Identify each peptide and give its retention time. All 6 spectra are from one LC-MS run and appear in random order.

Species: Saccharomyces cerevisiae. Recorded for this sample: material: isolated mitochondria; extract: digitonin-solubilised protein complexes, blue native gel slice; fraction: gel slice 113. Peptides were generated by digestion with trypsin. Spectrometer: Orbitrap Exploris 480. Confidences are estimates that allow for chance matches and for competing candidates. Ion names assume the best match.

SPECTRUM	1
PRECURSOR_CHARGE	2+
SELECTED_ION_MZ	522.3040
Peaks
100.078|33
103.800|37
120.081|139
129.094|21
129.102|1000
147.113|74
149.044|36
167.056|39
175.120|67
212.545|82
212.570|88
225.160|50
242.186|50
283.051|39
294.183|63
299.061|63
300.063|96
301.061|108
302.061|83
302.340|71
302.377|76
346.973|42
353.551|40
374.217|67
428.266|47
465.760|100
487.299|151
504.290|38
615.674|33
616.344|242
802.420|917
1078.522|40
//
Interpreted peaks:
175.12  y1
374.22  y3
487.30  y4
616.34  y5
802.42  y6
465.76  y7^2
242.19  b2
428.27  b3
225.16  b2-NH3
Possible identities:
1. LKWELAQR - 99%
Elution time: 61.3 minutes

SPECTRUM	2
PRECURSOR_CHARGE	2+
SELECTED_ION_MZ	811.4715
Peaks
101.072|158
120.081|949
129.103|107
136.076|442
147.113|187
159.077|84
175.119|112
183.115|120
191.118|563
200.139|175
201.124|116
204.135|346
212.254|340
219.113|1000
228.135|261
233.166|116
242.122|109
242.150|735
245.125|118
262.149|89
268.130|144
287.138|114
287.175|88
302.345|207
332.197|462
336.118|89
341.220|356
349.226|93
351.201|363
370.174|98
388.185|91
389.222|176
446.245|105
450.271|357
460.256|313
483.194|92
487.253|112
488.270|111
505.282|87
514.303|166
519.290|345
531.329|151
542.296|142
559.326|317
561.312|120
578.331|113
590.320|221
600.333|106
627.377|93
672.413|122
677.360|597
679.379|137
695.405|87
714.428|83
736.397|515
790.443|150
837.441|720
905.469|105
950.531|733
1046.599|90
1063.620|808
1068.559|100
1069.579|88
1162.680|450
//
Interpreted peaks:
147.11  y1
204.14  y2
351.20  y3
450.27  y4
578.33  y5
679.38  y6
736.40  y7
837.44  y8
950.53  y9
1063.62  y10
1162.68  y11
219.11  b2
332.20  b3
460.26  b4
559.33  b5
672.41  b6
129.10  y1-H2O
1046.60  y10-NH3
542.30  b5-NH3
191.12  a2
531.33  a5
159.08  internal TG
200.14  internal QV-CO
228.14  internal QV
242.15  internal IQ
287.14  internal GTQ
341.22  internal IQV
388.19  internal TGTQ
389.22  internal FIQ
101.07  Imm-Q
120.08  Imm-F
Possible identities:
1. AFIQVIITGTQVFGK - 99%
Looks chimeric with: SPTFVGDLTMAHEGIVGGAEFGYDISAGSISR, charge 4, m/z 811.14; its peaks: y1 175.12, y2 262.15, y5 519.29, y7 677.36, y8 790.44, y9 905.47
Elution time: 106.2 minutes

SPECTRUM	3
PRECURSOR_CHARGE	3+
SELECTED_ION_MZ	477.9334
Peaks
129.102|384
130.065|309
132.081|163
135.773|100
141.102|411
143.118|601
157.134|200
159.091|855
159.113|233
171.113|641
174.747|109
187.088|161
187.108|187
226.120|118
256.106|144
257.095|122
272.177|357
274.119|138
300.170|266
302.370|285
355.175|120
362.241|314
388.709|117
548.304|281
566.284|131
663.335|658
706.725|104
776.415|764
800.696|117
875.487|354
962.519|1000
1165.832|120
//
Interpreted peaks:
362.24  y3
548.30  y5
663.34  y6
776.42  y7
388.71  y7^2
875.49  y8
962.52  y9
171.11  b2
129.10  y1-H2O
566.28  y10-NH3^2
143.12  a2
159.11  internal SV-CO
187.11  internal SV
256.11  internal WS-H2O
272.18  internal LW-CO
274.12  internal WS
300.17  internal LW
159.09  Imm-W
Possible identities:
1. VALWSVLDADKSK - 99%
Elution time: 88.3 minutes

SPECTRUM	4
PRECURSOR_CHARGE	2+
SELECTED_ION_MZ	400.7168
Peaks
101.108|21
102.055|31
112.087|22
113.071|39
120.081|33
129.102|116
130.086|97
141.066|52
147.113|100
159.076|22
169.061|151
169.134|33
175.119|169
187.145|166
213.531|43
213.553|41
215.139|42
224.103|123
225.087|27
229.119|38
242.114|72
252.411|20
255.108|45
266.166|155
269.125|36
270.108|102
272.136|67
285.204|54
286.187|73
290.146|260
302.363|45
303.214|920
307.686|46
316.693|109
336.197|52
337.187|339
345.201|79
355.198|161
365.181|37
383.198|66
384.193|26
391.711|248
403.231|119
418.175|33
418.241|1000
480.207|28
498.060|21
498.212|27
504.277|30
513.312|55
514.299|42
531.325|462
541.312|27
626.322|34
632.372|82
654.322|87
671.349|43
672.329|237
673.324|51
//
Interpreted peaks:
147.11  y1
303.21  y2
418.24  y3
531.33  y4
266.17  y4^2
632.37  y5
316.69  y5^2
345.20  y6^2
169.06  b2
270.11  b3
654.32  b6
129.10  y1-H2O
130.09  y1-NH3
285.20  y2-H2O
286.19  y2-NH3
513.31  y4-H2O
514.30  y4-NH3
307.69  y5-H2O^2
336.20  y6-H2O^2
365.18  b4-H2O
480.21  b5-H2O
141.07  a2
242.11  a3
626.32  a6
391.71  precursor-H2O^2
159.08  internal GT
187.15  internal TL-CO
215.14  internal TL
229.12  internal LD
272.14  internal DR
101.11  Imm-K
112.09  Imm-R-NH3
Possible identities:
1. (pyro)-QGTLDRK - 99%
Elution time: 23.5 minutes

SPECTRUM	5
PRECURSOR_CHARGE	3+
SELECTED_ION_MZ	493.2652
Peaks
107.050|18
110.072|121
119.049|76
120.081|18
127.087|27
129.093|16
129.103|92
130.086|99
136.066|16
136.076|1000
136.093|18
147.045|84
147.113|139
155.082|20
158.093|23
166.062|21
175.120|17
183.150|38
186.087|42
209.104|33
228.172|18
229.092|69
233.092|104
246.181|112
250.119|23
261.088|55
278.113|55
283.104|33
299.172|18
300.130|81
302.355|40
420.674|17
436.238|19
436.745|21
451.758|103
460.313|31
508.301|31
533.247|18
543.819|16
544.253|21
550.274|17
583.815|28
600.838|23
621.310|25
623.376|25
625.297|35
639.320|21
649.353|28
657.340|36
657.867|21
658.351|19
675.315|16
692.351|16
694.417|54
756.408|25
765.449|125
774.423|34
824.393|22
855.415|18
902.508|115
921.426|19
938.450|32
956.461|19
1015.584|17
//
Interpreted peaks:
147.11  y1
246.18  y2
460.31  y4
623.38  y5
694.42  y6
765.45  y7
902.51  y8
451.76  y8^2
1015.58  y9
508.30  y9^2
543.82  y10^2
600.84  y11^2
657.87  y12^2
278.11  b2
855.42  b8
129.10  y1-H2O
130.09  y1-NH3
228.17  y2-H2O
649.35  y12-NH3^2
261.09  b2-NH3
657.34  b12-H2O^2
250.12  a2
158.09  internal NA-CO
186.09  internal NA
209.10  internal HA
229.09  internal NN
299.17  internal NAI
300.13  internal NNA
110.07  Imm-H
136.08  Imm-Y
Possible identities:
1. YNNAIHAAYTIVK - 99%
Elution time: 64.3 minutes

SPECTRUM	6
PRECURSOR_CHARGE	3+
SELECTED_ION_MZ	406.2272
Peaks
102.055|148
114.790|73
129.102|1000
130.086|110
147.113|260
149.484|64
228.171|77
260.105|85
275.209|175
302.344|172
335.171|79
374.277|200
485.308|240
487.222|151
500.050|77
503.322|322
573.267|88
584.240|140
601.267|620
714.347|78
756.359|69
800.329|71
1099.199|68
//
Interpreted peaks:
147.11  y1
275.21  y2
374.28  y3
503.32  y4
487.22  b4
601.27  b5
714.35  b6
129.10  y1-H2O
130.09  y1-NH3
485.31  y4-H2O
584.24  b5-NH3
228.17  internal VK
102.06  Imm-E
Possible identities:
1. SNRENIEVKK - 99%
Elution time: 20.5 minutes